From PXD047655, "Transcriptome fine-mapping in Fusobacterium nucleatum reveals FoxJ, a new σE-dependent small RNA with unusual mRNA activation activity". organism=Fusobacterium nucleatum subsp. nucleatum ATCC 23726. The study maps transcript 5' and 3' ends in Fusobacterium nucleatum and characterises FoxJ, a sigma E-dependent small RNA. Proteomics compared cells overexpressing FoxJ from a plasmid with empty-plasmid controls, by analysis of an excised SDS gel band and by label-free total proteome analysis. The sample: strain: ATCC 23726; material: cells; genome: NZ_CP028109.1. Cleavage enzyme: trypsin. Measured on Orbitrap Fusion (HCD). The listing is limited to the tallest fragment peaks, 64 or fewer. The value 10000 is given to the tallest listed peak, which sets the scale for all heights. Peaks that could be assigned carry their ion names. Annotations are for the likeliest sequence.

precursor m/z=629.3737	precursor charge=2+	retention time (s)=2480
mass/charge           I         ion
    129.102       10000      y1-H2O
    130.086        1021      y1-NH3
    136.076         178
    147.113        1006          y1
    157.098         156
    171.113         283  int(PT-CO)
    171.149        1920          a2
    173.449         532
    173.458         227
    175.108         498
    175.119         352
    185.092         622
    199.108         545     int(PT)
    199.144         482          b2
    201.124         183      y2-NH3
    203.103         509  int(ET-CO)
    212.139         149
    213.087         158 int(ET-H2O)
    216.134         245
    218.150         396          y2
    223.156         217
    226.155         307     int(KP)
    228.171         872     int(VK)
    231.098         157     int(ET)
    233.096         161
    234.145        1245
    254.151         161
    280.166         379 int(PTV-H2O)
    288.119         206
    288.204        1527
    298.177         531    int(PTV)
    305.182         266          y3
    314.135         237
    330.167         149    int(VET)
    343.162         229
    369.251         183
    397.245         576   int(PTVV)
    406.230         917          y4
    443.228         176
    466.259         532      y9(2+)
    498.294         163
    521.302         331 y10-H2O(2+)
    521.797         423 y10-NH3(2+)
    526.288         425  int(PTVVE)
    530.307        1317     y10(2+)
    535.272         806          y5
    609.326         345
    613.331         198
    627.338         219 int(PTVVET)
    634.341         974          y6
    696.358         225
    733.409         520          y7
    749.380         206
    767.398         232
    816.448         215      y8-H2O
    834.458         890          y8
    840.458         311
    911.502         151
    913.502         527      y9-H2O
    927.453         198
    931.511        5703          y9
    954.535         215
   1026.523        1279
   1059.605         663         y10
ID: VVKPTVVETSAK
Chance of being right: 0.99
Bond coverage: 10 of 11
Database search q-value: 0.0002
Species: Fusobacterium nucleatum